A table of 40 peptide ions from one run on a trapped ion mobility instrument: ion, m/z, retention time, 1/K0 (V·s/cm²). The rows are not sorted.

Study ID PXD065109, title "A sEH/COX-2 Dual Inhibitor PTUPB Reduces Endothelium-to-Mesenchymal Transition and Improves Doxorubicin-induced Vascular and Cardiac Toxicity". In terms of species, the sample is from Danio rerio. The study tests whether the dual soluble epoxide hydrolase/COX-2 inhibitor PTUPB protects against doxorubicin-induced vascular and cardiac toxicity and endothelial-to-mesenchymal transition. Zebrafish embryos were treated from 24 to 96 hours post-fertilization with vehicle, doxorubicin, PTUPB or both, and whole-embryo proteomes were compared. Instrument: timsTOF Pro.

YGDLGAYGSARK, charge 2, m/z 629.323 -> 1/K0 0.947, RT 24.5 min
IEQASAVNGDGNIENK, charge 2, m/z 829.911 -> 1/K0 1.012, RT 23.9 min
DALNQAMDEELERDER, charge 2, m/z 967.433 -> 1/K0 1.108, RT 61.4 min
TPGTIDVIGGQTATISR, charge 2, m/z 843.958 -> 1/K0 1.026, RT 55.5 min
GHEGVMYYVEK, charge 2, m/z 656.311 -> 1/K0 0.904, RT 30.7 min
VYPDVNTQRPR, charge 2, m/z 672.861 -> 1/K0 0.948, RT 23.7 min
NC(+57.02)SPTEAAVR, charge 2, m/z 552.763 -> 1/K0 0.830, RT 20.6 min
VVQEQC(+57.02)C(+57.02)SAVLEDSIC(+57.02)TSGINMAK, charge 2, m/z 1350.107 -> 1/K0 1.302, RT 56.1 min
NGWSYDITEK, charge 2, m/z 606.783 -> 1/K0 0.868, RT 53.8 min
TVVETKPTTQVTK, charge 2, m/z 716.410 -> 1/K0 0.983, RT 22.2 min
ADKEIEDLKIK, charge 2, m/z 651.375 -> 1/K0 0.942, RT 27.6 min
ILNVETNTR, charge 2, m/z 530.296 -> 1/K0 0.831, RT 26.8 min
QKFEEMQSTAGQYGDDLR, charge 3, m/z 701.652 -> 1/K0 0.857, RT 60.3 min
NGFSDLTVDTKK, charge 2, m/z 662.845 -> 1/K0 0.929, RT 30.0 min
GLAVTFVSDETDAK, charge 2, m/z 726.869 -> 1/K0 0.996, RT 58.2 min
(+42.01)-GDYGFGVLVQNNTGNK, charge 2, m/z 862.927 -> 1/K0 1.096, RT 50.5 min
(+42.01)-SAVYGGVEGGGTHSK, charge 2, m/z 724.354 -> 1/K0 1.019, RT 26.3 min
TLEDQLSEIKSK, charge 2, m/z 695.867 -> 1/K0 0.973, RT 61.9 min
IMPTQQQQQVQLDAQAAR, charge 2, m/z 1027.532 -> 1/K0 1.113, RT 44.8 min
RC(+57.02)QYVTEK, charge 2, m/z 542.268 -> 1/K0 0.834, RT 17.4 min
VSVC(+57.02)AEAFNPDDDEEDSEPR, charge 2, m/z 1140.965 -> 1/K0 1.165, RT 47.9 min
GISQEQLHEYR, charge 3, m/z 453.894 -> 1/K0 0.740, RT 25.0 min
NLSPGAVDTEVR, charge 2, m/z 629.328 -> 1/K0 0.879, RT 46.6 min
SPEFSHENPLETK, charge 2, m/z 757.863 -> 1/K0 0.998, RT 62.7 min
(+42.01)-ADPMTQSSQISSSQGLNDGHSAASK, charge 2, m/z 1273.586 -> 1/K0 1.229, RT 41.4 min
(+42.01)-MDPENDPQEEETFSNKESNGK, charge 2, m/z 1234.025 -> 1/K0 1.214, RT 41.1 min
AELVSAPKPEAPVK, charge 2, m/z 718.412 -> 1/K0 1.024, RT 61.8 min
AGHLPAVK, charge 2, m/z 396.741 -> 1/K0 0.774, RT 21.4 min
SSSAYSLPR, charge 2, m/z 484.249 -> 1/K0 0.779, RT 26.7 min
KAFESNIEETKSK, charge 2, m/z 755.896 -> 1/K0 0.973, RT 21.1 min
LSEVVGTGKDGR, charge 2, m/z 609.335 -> 1/K0 0.939, RT 21.6 min
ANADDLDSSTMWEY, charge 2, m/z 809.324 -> 1/K0 0.987, RT 47.0 min
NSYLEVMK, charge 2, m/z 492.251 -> 1/K0 0.823, RT 33.5 min
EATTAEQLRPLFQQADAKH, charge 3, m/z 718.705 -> 1/K0 0.879, RT 67.9 min
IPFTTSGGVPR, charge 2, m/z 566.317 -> 1/K0 0.860, RT 56.5 min
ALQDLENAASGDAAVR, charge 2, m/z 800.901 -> 1/K0 1.002, RT 49.9 min
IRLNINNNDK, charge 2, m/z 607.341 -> 1/K0 0.896, RT 25.9 min
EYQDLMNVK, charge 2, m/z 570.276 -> 1/K0 0.870, RT 51.9 min
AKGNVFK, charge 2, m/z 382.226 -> 1/K0 0.707, RT 15.8 min
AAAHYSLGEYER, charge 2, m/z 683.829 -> 1/K0 0.945, RT 27.2 min